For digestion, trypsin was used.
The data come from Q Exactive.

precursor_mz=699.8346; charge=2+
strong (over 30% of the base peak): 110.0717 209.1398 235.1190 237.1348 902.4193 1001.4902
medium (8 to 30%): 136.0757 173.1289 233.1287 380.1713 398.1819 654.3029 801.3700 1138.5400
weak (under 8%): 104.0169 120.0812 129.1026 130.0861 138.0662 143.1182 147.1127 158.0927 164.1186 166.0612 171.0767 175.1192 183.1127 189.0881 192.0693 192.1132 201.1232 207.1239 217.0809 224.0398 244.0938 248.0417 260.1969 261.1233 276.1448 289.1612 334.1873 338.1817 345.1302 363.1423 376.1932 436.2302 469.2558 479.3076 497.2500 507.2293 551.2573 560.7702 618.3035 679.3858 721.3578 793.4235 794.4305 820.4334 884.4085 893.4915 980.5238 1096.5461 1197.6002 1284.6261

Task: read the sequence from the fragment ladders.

Precursor m/z = 699.8346, charge = 2+, neutral mass = 1397.655 Da.

y-ion series, C-terminus onward, starting at 19.018 (water plus a proton):
y1 175.1192: +156.1014 = R
y 289.1612: +114.0420 = a mass that would fit N, or G + G
y 376.1932: +87.0320 = S
y 507.2293: +131.0361 = M
y 654.3029: +147.0736 = F
y 801.3700: +147.0671 = F
y 902.4193: +101.0493 = T
y 1001.4902: +99.0709 = V
y 1138.5400: +137.0498 = H
Remainder from the last y ion to MH+: 260.12 = tentatively L/I + M(+15.99), or P + Y, order unknown

b ions read from the N-terminal end; the starting point is a proton (1.007):
b2 261.1233: +260.1160 = tentatively L/I + M(+15.99), or P + Y, order unknown
b3 398.1819: +137.0586 = H
b4 497.2500: +99.0681 = V

Reading, N- to C-terminus: <gap 260.1160>HVTFFMS<gap 114.0420>R (unresolved stretches are given as masses).

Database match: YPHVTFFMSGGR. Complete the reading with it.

YP weighs 260.116, for the gap of 260.1160.
GG weighs 114.043, for the gap of 114.0420.
The whole peptide comes to 1397.655 Da, against 1397.655 measured.

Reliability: secure
Peak labels: 110.0717: immonium H | 120.0812: immonium F | 136.0757: immonium Y | 158.0927: y1-17 | 173.1289: VT-28 internal | 175.1192: y1 | 183.1127: VT-18 internal | 201.1232: VT internal | 207.1239: PH-28 internal | 209.1398: HV-28 internal | 233.1287: a2 | 235.1190: PH internal | 237.1348: HV internal | 261.1233: b2 | 289.1612: y3 | 334.1873: PHV internal | 338.1817: HVT internal | 376.1932: y4 | 380.1713: b3-18 | 398.1819: b3 | 469.2558: a4 | 497.2500: b4 | 507.2293: y5 | 560.7702: y10-18^2+ | 618.3035: y11^2+ | 654.3029: y6 | 801.3700: y7 | 884.4085: y8-18 | 902.4193: y8 | 1001.4902: y9 | 1138.5400: y10